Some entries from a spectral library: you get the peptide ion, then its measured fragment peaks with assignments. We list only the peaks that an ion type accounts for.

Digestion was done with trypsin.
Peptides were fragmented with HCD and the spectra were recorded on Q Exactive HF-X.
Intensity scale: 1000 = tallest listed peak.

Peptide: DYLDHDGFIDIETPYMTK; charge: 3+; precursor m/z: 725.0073
1191.51;994 [b10]
1097.53;360 [y9]
1079.53;112 [y9-H2O]
1076.48;218 [b9]
982.51;217 [y8]
963.40;994 [b8]
935.40;287 [a8]
869.42;802 [y7]
851.41;286 [y7-H2O]
816.33;239 [b7]
759.30;163 [b6]
740.37;834 [y6]
644.27;111 [b5]
639.33;1000 [y5]
596.26;112 [b10++]
542.27;148 [y4]
493.22;143 [internal TPYM]
392.17;114 [internal PYM]
379.21;290 [y3]
320.17;187 [y5++]
279.10;252 [b2]
251.11;753 [a2]
248.16;240 [y2]
147.11;211 [y1]
136.08;186 [immonium Y]
129.10;120 [y1-H2O]
120.08;185 [immonium F]
Estimated confidence: 99%